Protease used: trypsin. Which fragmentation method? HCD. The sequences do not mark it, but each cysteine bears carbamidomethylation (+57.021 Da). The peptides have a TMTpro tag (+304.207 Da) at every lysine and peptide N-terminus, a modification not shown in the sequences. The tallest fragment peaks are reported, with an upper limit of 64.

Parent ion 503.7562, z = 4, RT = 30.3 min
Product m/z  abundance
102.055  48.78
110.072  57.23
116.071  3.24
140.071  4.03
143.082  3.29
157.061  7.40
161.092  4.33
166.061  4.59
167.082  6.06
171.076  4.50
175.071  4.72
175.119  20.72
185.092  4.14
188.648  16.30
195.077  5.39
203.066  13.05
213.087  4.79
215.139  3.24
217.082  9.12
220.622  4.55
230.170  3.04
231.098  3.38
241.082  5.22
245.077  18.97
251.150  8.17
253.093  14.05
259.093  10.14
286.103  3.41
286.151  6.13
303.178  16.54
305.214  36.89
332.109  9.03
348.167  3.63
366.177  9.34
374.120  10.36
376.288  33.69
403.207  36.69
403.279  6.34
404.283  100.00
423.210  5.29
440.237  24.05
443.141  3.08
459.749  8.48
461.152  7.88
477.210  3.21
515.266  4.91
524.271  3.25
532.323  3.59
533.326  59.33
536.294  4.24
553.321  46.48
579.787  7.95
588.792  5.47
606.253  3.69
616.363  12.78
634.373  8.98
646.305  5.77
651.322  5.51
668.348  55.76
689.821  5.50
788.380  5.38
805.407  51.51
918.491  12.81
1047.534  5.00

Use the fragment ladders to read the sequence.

Precursor m/z = 503.7562, charge = 4+, neutral mass = 2010.996 Da.

Stepping through the y ions from the C-terminus, beginning from water plus a proton (19.018):
y1 175.119: +156.101 = R
y2 303.178: +128.059 = Q
y3 440.237: +137.059 = H
y4 553.321: +113.084 = L/I
y5 668.348: +115.027 = D
y6 805.407: +137.059 = H
y7 918.491: +113.084 = L/I
y8 1047.534: +129.043 = E
Subtracting the last y ion from MH+: 964.47 = an unread stretch

b series from the N-terminal end, starting value H+ (1.007):
b1 404.283: +403.276 = V with the terminal +304.21
b2 533.326: +129.043 = E
b3 634.373: +101.047 = T

b 634.373 plus y 1047.534 differs from the neutral mass plus two protons by 331.10 = an unread stretch

Reading, N- to C-terminus: VET<331.10>ELHDLHQR (unresolved stretches are given as masses). L stands for leucine or isoleucine, which have the same mass.

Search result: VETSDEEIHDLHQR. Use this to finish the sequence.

Gap 331.10 -> SDE (331.102)
Its calculated mass is 2010.993 Da, and the precursor gives 2010.996.

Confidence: 99%
Matched peaks: 175.119 = y1; 303.178 = y2; 440.237 = y3; 220.622 = y3²⁺; 553.321 = y4; 668.348 = y5; 805.407 = y6; 403.207 = y6²⁺; 918.491 = y7; 459.749 = y7²⁺; 1047.534 = y8; 524.271 = y8²⁺; 588.792 = y9²⁺; 646.305 = y10²⁺; 689.821 = y11²⁺; 404.283 = b1; 533.326 = b2; 634.373 = b3; 286.151 = y2-NH3; 423.210 = y3-NH3; 536.294 = y4-NH3; 651.322 = y5-NH3; 788.380 = y6-NH3; 515.266 = y8-H2O²⁺; 579.787 = y9-H2O²⁺; 616.363 = b3-H2O; 376.288 = a1; 175.071 = internal SD-CO; 203.066 = internal SD; 213.087 = internal ET-H2O; 217.082 = internal DE-CO; 231.098 = internal ET; 241.082 = internal EE-H2O; 245.077 = internal DE; 251.150 = internal IH; 253.093 = internal HD; 259.093 = internal EE; 332.109 = internal SDE; 366.177 = internal IHD; 374.120 = internal DEE; 461.152 = internal SDEE; 102.055 = imm E; 110.072 = imm H; 305.214 = intact tag